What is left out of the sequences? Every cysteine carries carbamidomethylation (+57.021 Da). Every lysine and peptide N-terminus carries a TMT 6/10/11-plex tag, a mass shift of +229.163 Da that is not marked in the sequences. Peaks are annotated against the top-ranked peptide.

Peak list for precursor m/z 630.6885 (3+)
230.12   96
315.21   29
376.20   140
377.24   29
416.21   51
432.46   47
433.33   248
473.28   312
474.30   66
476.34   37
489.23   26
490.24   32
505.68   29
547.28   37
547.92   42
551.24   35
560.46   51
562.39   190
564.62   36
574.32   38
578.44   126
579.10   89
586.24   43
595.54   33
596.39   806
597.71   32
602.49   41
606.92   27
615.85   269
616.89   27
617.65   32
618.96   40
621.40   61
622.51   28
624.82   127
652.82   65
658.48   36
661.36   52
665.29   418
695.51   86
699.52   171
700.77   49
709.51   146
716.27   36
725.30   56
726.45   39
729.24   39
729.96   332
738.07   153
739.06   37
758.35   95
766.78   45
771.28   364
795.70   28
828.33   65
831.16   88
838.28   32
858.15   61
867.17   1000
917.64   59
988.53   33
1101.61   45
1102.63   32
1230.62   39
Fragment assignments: 376.20 y1 +K, 473.28 y2 +P, 586.24 y3 +L, 699.52 y4 +L, 560.46 y7++ +WPD(na), 738.07 y10++ +LQN, 416.21 b2 +GE, 771.28 b5 +LQN, 596.39 b8++ +WPD(na), 652.82 b9++ +L, 709.51 b10++ +L, 758.35 b11++ +P, 624.82 parent-H2O+++, 377.24 y1 13C, 474.30 y2 13C
Interpretation: GELQNWPDLLPK plus a sodium ion in place of a proton (+21.982 Da), site not determined [fairly high]
Precursor neutral mass: 1889.044 Da

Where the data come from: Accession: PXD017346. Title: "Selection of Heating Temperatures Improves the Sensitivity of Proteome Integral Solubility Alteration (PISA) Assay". The biological source of the sample is Homo sapiens. The study evaluates how the choice of heating temperatures affects the sensitivity of the proteome integral solubility alteration (PISA) thermal shift assay. Human cell line lysate was treated with a ligand (here 10 mM NAD) or control, heated at selected temperatures (52 and 54 °C), and the soluble fractions were compared by TMT-based quantitative proteomics. Sample details: material: cell line lysate. Protein cleavage by trypsin. Which instrument and fragmentation? Orbitrap Fusion and CID. Fragment m/z values are accurate only to about 0.5.